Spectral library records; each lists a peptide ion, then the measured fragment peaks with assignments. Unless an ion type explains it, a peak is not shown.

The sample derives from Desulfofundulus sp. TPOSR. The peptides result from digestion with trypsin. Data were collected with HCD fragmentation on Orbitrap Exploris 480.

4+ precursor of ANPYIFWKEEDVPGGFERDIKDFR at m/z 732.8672
<pre>
718.870/100 y12(2+),
322.189/93 y2,
915.126/48 y22(3+),
954.962/36 y16(2+),
186.088/35 b2,
261.125/34 int. PY,
479.583/33 y12(3+),
233.130/29 int. PY-CO,
686.846/26 y22(4+) iso1,
828.427/23 y20(3+),
1019.013/23 y17(2+),
790.729/23 y19(3+),
169.061/23 b2-NH3,
768.404/22 y13(2+),
374.208/19 int. PYI,
254.151/19 int. VPG,
882.777/18 y21(3+),
687.093/17 y22(4+) iso2,
670.345/15 y11(2+),
686.601/14 y22(4+),
890.443/14 y15(2+),
1112.058/14 y18(2+),
169.134/14 int. VP-CO,
825.918/13 y14(2+),
1185.587/11 y19(2+),
679.677/11 y17(3+),
707.358/10 int. PYIFW,
197.129/10 int. VP,
521.278/9 int. PYIF,
741.702/9 y18(3+),
158.093/8 a2,
136.076/6 Y immonium,
159.093/5 W immonium,
429.176/5 b4-NH3,
334.155/5 int. FW
</pre>
Assignment confidence: 0.99

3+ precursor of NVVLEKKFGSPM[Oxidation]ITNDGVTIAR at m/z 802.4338
<pre>
186.124/100 a2,
214.120/77 b2,
946.499/61 y9,
313.189/44 b3,
845.456/41 y8,
731.402/39 y7,
652.340/38 y12(2+),
1047.069/37 y19(2+),
616.380/34 y6,
1096.611/28 y20(2+),
1059.580/27 y10,
781.109/27 prec-CH4SO(3+),
926.496/20 y17(2+) iso1,
1015.065/19 y19-CH4SO(2+),
1064.594/16 y20-CH4SO(2+),
1102.632/15 b10,
175.120/15 y1,
925.995/14 y17(2+),
796.440/13 prec-H2O(3+),
990.530/13 y18(2+),
460.293/12 y4,
861.962/12 y16(2+),
620.343/12 y12-CH4SO(2+),
1084.622/8 b10-H2O,
1088.097/8 y20-NH3(2+),
426.273/8 b4,
1303.669/8 y12,
240.137/8 int. EK-H2O,
895.461/7 b16(2+),
245.097/7 int. PM[Oxidation],
673.864/7 b12(2+),
1447.739/6 y14,
120.082/6 F immonium,
246.158/6 y2,
213.160/6 int. VL,
1239.677/5 y12-CH4SO,
258.146/5 int. EK,
559.365/5 y5
</pre>
Assignment confidence: 0.99

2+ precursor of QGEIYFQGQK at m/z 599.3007
<pre>
590.297/100 prec-H2O(2+),
770.386/94 y6,
607.323/62 y5,
332.194/30 y3,
883.472/28 y7,
120.081/21 F immonium,
460.253/21 y4,
315.130/20 b3,
298.104/20 b3-NH3,
411.190/20 b4-NH3,
129.103/19 y1-H2O,
101.071/18 a1,
297.121/17 b3-H2O,
147.113/16 y1,
1069.538/15 y9,
443.228/15 y4-NH3,
1012.515/14 y8,
573.269/13 b5-H2O,
186.088/13 b2,
136.076/12 Y immonium,
168.077/11 b2-H2O,
410.206/11 b4-H2O,
169.062/10 b2-NH3,
102.055/10 E immonium,
720.339/9 b6-H2O,
848.394/8 b7-H2O,
753.358/8 y6-NH3,
574.258/8 b5-NH3,
442.241/7 y7(2+),
130.087/6 y1-NH3,
1033.475/6 b9-H2O,
258.146/5 y2-NH3,
905.418/5 b8-H2O,
276.136/4 int. FQ,
275.173/4 y2,
385.695/4 y6(2+)
</pre>
Assignment confidence: 0.99

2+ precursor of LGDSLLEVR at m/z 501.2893
<pre>
888.482/100 y8,
516.316/48 y4,
831.461/45 y7,
716.433/43 y6,
629.401/25 y5,
274.188/21 y2,
171.113/20 b2,
403.231/17 y3,
143.118/12 a2,
175.120/12 y1,
286.141/12 b3,
870.472/10 y8-H2O,
355.162/9 b4-H2O,
373.173/7 b4,
458.264/5 a5,
260.089/3 int. GDS,
201.125/3 int. SL,
345.178/3 a4,
813.448/3 y7-H2O,
203.069/3 int. DS,
486.259/3 b5,
468.249/2 b5-H2O,
257.164/2 y2-NH3,
158.095/2 y1-NH3,
298.144/2 int. DSL-H2O,
175.074/2 int. DS-CO,
492.282/2 prec-H2O(2+),
316.154/2 int. DSL,
173.130/1 int. SL-CO
</pre>
Assignment confidence: 0.99

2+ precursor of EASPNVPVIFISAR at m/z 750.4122
<pre>
902.549/100 y8,
120.082/10 F immonium,
482.190/8 b5-NH3,
451.779/7 y8(2+),
706.432/7 y6,
593.343/6 y5,
1001.619/6 y9,
175.121/6 y1,
102.056/5 a1,
201.088/5 b2,
173.093/4 a2,
805.500/4 y7,
270.110/4 b3-H2O,
446.271/3 y4,
741.401/3 prec-H2O(2+),
581.256/3 b6-NH3,
333.188/2 y3
</pre>
Assignment confidence: 0.90